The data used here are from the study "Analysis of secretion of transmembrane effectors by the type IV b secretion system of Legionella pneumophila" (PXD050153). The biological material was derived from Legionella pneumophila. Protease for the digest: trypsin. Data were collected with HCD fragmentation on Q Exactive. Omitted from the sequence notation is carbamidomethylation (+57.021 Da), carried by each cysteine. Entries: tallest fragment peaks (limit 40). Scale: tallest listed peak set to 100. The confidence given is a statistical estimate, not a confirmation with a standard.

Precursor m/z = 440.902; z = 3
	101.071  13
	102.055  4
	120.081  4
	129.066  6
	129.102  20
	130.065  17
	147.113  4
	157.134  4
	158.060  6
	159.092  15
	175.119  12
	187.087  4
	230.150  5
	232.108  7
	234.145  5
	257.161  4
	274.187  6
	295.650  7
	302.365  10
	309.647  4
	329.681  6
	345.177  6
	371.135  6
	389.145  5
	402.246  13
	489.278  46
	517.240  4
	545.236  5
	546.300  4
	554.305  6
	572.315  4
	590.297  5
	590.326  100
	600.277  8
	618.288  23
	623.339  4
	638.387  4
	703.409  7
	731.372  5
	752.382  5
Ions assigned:
imm. Q: 101.071
imm. W: 159.092
y1: 175.119
b2: 230.150
y2-NH3: 257.161
y2: 274.187
b5++: 309.647
b3: 345.177
int. DSW-H2O: 371.135
int. DSW: 389.145
y3: 402.246
y4: 489.278
int. KDSW: 517.240
y5-H2O: 572.315
a5: 590.297
y5: 590.326
b5-H2O: 600.277
b5: 618.288
y6: 703.409
b6: 731.372
Suggested sequence: TKDSWITSQVR
Probability: 0.99
PTMs: none
Formula: C57H93N17O19
Backbone bonds with an ion: 8 of 10
Observed mass: 1319.684 Da
Residues whose order the peaks leave open: T1-K2, S4-W5